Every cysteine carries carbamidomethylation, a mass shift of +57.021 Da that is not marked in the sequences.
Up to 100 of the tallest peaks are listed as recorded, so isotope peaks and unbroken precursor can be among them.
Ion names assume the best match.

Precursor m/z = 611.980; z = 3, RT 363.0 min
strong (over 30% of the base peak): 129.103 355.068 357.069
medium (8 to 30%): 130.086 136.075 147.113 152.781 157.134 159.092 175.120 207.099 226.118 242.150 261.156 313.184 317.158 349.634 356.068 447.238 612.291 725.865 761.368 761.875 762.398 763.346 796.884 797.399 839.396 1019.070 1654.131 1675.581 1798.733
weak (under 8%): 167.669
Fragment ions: 129.103 y1-H2O, 130.086 y1-NH3, 147.113 y1, 159.092 immonium W, 242.150 b3, 261.156 y2, 313.184 b4, 447.238 y3, 725.865 y12(2+), 761.368 y13(2+), 761.875 y13(2+) 13C, 763.346 y6-NH3, 796.884 y14(2+)
Candidates, best first:
* AGIAAGGLKEWDFAWNK | 90%
Modified residues: none | Theoretical neutral mass: 1832.9210 Da | Cleavages seen: 6 of 16 | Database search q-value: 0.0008 | Protein match: Aminopeptidase (TRIADDRAFT_36517, B3S7T8) | Observed mass: 1832.918 Da | Stretches of unproven order: A1-I3, G6-A14

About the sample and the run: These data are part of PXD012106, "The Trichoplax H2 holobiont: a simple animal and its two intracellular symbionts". The sample was obtained from Trichoplax sp. H2. Conditions of this sample: material: whole animals. Enzyme: trypsin. MS instrument: Q Exactive | fragmentation: HCD.